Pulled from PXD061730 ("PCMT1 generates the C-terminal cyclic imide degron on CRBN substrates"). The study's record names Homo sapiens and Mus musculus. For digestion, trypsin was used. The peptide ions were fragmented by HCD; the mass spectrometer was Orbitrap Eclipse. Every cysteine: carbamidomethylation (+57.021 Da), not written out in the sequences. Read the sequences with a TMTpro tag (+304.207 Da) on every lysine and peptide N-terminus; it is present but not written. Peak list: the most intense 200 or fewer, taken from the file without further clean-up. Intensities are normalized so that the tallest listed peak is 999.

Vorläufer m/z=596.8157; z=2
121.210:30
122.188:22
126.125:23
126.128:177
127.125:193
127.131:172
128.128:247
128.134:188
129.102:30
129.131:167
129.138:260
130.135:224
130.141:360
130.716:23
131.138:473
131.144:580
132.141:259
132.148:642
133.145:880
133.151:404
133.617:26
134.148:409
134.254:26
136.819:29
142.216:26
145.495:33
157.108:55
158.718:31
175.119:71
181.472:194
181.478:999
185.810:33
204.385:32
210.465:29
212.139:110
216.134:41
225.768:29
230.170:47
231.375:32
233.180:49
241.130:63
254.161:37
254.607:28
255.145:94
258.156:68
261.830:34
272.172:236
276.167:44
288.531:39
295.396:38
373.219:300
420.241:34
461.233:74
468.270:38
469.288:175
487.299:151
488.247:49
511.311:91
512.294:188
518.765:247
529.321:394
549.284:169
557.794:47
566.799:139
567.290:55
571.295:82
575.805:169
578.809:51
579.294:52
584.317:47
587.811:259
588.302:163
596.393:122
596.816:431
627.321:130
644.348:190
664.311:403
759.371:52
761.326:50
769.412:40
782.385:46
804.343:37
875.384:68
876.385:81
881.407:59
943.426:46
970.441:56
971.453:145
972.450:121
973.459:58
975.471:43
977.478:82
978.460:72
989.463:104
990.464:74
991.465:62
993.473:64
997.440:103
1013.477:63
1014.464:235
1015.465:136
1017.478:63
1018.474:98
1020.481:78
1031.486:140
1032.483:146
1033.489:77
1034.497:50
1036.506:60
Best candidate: EDDTRPR
Confidence: probable, 90%
Close rivals: none
Mods: only the fixed ones | Elemental formula: C42[13C]7H82N14[15N]2O18 | Mass error: -0.0 ppm | Bonds covered: 5 of 6 | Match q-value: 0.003 | Protein: WASP family, member 3 (Wasf3, A0A571BF78) | Protein's organism: Mus musculus | Precursor neutral mass: 1191.617 Da
What each peak is: 126.13 reporter ion, 126.13 reporter ion, 127.13 reporter ion, 127.13 reporter ion, 128.13 reporter ion, 128.13 reporter ion, 129.13 reporter ion, 129.14 reporter ion, 130.14 reporter ion, 130.14 reporter ion, 131.14 reporter ion, 131.14 reporter ion, 132.14 reporter ion, 132.15 reporter ion, 133.15 reporter ion, 133.15 reporter ion, 134.15 reporter ion, 157.11 y1-H2O, 175.12 y1, 254.16 y2-H2O, 255.15 y2-NH3, 272.17 y2, 461.23 b5++, 511.31 y4-H2O, 512.29 y4-NH3, 529.32 y4, 549.28 b2, 587.81 precursor-H2O++, 588.30 precursor-NH3++, 596.82 precursor++, 627.32 y5-NH3, 644.35 y5, 664.31 b3, 759.37 y6